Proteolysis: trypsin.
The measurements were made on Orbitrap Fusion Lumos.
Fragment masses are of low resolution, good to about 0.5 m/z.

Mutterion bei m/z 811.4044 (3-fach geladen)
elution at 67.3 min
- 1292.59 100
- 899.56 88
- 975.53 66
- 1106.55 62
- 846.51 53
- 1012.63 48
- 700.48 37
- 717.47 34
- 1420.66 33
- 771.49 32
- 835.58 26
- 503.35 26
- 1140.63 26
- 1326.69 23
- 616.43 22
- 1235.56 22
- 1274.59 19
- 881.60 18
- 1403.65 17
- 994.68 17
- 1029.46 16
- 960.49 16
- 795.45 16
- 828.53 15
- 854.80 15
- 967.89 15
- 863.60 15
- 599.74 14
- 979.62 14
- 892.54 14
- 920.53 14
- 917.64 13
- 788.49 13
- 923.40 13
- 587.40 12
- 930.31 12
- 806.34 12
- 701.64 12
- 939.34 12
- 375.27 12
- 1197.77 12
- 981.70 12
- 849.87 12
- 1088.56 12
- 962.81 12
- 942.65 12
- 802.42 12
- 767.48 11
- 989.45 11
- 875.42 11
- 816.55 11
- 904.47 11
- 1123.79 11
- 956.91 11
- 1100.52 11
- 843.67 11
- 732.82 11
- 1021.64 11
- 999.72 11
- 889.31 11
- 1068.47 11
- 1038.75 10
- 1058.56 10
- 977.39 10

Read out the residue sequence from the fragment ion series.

Charge 3+ and m/z 811.4044 put the neutral mass of the precursor at 2431.191 Da.

Here is the y series, read from the C-terminus and starting from water plus a proton (19.018):
y 375.27: +356.25 = a stretch that the mass alone does not identify
y 503.35: +128.08 = K/Q
y 616.43: +113.08 = L/I
y 717.47: +101.04 = T
y 846.51: +129.04 = E
y 975.53: +129.02 = E
y 1106.55: +131.02 = M
y 1235.56: +129.01 = E
y 1292.59: +57.03 = G
y 1420.66: +128.07 = K/Q
Remaining mass between the last y ion and MH+: 1011.54 = a stretch that the mass alone does not identify

b ladder (N-terminus first), start = proton (1.007):
b 587.40: +586.39 = a stretch that the mass alone does not identify
b 700.48: +113.08 = L/I
b 771.49: +71.01 = A
b 899.56: +128.07 = K/Q
b 1012.63: +113.07 = L/I
b 1140.63: +128.00 = K/Q
b 1197.77: +57.14 = G
b 1326.69: +128.92 = E

That gives [586.39 Da]LA(K/Q)L(K/Q)GEMEETL(K/Q)[356.25 Da]; these steps do not settle the rest. Read L as L or I.

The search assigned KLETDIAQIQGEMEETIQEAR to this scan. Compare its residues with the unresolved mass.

The gap of 586.39 is KLETD, calculated 586.296.
The gap of 356.25 is EAR, calculated 356.181.
The whole peptide comes to 2431.190 Da, against 2431.191 measured.

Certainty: 99%
Matched peaks: 375.27 is y3, 503.35 is y4, 616.43 is y5, 717.47 is y6, 846.51 is y7, 975.53 is y8, 1106.55 is y9, 1235.56 is y10, 1292.59 is y11, 1420.66 is y12, 767.48 is y13++, 923.40 is y16++, 587.40 is b5, 700.48 is b6, 771.49 is b7, 899.56 is b8, 1012.63 is b9, 1140.63 is b10, 1197.77 is b11, 1326.69 is b12, 1029.46 is b18++, 1088.56 is y9-H2O, 1274.59 is y11-H2O, 1403.65 is y12-NH3, 881.60 is b8-H2O, 994.68 is b9-H2O, 701.64 is b6 13C